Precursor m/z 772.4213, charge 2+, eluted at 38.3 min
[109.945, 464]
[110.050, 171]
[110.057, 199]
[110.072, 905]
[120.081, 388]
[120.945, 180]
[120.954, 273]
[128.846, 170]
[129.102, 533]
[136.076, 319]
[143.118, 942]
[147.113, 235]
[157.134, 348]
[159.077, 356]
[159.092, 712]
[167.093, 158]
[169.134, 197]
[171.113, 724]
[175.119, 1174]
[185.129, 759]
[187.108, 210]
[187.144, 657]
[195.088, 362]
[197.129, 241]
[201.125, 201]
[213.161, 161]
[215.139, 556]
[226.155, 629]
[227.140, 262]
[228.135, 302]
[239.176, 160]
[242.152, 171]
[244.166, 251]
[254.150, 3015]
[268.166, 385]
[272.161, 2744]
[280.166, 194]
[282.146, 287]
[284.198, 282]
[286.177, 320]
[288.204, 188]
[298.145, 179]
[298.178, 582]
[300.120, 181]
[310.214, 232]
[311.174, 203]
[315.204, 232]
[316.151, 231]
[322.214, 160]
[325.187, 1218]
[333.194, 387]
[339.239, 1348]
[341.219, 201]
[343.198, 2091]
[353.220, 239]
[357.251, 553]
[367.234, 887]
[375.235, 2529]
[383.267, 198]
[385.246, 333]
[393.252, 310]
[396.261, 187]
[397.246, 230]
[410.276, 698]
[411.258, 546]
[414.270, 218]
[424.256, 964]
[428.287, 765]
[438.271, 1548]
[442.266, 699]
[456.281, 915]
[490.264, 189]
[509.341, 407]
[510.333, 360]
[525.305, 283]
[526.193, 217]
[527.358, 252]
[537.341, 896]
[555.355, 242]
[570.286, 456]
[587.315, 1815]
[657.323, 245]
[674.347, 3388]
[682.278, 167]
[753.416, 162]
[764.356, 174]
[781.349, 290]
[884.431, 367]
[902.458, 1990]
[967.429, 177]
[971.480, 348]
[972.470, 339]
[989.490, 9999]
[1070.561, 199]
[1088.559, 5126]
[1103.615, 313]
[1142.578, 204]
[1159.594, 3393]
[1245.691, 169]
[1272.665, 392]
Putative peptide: LGTLAVSEVSPDSLR, secure, 99%
Modified residues: none | Formula: C66H114N18O24 | Calculated monoisotopic mass: 1542.8253 Da | Mass error: +1.8 ppm | Share of listed intensity explained: 72% | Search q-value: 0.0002 | Observed mass: 1542.828 Da
What each peak is: [(175.119, "y1"), (288.204, "y2"), (375.235, "y3"), (490.264, "y4"), (587.315, "y5"), (674.347, "y6"), (902.458, "y8"), (989.490, "y9"), (1088.559, "y10"), (1159.594, "y11"), (171.113, "b2"), (272.161, "b3"), (385.246, "b4"), (456.281, "b5"), (555.355, "b6"), (570.286, "y5-17"), (657.323, "y6-17"), (971.480, "y9-18"), (972.470, "y9-17"), (1142.578, "y11-17"), (254.150, "b3-18"), (367.234, "b4-18"), (438.271, "b5-18"), (537.341, "b6-18"), (753.416, "b8-18"), (143.118, "a2"), (244.166, "a3"), (357.251, "a4"), (428.287, "a5"), (527.358, "a6"), (157.134, "internal-LA-28"), (159.077, "internal-GT"), (185.129, "internal-LA"), (187.108, "internal-VS"), (187.144, "internal-TL-28"), (197.129, "internal-TL-18"), (201.125, "internal-SL"), (215.139, "internal-TL"), (268.166, "internal-TLA-18"), (284.198, "internal-LAV"), (286.177, "internal-TLA"), (300.120, "internal-SPD"), (316.151, "internal-VSE"), (343.198, "internal-GTLA")]
Probable second peptide in the scan: HGTDDGVVWMNWK (2+), giving y1 147.113, b2 195.088, y2 333.194, b5 526.193, b7 682.278, y5 764.356, b8 781.349, b9 967.429

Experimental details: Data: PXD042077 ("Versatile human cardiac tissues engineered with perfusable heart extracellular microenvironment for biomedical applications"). The analysed material came from Sus scrofa domesticus. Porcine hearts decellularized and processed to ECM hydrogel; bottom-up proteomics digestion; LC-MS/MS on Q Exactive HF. Experimental condition: material: decellularized heart extracellular matrix hydrogel. The digestion used trypsin. The mass spectrometer used was Q Exactive HF, with HCD as the fragmentation method.